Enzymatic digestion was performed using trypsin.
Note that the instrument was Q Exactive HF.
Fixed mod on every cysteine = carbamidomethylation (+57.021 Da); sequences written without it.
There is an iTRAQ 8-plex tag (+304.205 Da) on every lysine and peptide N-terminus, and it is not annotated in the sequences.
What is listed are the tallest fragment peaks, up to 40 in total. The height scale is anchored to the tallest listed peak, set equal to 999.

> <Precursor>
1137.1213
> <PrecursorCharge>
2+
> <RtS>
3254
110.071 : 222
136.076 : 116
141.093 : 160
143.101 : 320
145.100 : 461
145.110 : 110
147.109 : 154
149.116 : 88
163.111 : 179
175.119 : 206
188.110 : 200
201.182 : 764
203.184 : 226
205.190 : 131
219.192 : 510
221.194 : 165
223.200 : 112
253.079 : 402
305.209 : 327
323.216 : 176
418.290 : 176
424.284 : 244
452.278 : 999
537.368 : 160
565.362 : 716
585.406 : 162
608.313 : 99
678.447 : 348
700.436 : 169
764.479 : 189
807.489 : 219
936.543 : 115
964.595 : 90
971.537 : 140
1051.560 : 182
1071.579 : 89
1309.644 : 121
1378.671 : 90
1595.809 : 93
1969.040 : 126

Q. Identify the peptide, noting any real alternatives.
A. FLIEEDEESLKAEL, probability 0.99

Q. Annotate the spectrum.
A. 424.28 is a1, 452.28 is b1, 537.37 is a2, 565.36 is b2, 678.45 is b3, 764.48 is y4, 807.49 is b4, 936.54 is b5, 964.60 is y6, 971.54 is b11++, 1051.56 is b6, 1071.58 is b13++, 1309.64 is b8, 1378.67 is b9-H2O, 1595.81 is y11

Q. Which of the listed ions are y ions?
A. y4, y6 and y11.

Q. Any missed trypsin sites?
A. Yes, 1; the enzyme did not cut after K11.

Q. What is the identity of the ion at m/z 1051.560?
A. The peak at m/z 1051.560 is b6: the first 6 residues (FLIEED), charge 1+.

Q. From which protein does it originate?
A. Potassium channel (C7M84_002070, A0A3R7N7D2), residues 401 to 414 (other genes whose proteins hold it: 2).